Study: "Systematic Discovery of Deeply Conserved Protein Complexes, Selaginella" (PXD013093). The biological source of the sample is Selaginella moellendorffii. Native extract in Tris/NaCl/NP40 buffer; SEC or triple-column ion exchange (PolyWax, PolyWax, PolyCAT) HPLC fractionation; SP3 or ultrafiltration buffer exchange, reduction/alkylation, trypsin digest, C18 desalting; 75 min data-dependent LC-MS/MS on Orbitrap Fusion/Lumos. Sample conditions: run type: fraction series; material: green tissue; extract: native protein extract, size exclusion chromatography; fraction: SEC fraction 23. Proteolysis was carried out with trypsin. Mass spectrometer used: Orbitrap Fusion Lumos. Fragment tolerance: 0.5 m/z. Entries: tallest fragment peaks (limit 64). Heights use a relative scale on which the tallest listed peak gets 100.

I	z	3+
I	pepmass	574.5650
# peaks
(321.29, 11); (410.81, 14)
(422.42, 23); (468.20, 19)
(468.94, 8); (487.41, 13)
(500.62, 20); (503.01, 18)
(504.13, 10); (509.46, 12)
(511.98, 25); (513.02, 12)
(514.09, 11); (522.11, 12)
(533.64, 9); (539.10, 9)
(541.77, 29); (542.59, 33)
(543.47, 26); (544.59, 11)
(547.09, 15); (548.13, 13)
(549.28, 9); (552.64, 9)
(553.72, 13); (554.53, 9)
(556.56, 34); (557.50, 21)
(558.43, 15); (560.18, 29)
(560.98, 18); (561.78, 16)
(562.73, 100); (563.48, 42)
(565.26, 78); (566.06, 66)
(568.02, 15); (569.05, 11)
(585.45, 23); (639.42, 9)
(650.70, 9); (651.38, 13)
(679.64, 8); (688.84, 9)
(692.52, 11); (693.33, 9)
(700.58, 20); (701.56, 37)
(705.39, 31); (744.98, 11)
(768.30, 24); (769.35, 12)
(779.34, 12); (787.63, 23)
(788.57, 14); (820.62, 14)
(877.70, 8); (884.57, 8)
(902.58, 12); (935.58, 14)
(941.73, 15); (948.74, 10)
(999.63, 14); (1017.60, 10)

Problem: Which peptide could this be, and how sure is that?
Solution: KDNESMDDSDYTSSK
P(correct): 99%

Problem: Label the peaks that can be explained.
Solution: 321.29 = y3, 410.81 = b7^2, 422.42 = y4, 487.41 = b4, 509.46 = y9^2, 511.98 = b9^2, 585.45 = y5, 700.58 = y6, 701.56 = b12^2, 705.39 = b6, 744.98 = b13^2, 787.63 = y7, 820.62 = b7, 902.58 = y8, 935.58 = b8, 1017.60 = y9